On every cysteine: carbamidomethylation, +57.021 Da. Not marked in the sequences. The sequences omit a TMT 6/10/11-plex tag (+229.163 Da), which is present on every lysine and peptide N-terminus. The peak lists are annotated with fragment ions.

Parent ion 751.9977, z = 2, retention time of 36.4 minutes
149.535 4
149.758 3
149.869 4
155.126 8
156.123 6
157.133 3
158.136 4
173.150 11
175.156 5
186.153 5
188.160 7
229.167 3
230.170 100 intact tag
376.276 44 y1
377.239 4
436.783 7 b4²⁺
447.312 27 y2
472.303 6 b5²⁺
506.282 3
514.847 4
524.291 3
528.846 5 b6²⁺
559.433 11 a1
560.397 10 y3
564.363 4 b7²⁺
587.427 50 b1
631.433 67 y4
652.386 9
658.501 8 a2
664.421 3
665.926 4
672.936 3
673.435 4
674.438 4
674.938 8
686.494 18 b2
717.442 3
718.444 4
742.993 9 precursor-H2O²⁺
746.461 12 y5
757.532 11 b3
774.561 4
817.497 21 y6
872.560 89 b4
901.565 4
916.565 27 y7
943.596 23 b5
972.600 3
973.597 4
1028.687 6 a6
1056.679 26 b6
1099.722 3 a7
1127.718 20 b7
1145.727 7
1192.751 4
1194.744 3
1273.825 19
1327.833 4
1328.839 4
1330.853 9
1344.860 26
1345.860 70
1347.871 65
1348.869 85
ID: KVADALAK
Assignment confidence: very strong
Molecular formula: C60[13C]12H126N13[15N]3O17 | Calculated monoisotopic mass: 1501.9800 Da | Bonds covered: 7 of 7 | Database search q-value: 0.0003 | Measured neutral mass: 1501.981 Da

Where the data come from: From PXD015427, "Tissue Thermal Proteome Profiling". The origin of the sample is Rattus norvegicus. Digestion was done with trypsin. MS/MS on Q Exactive, fragmentation by HCD.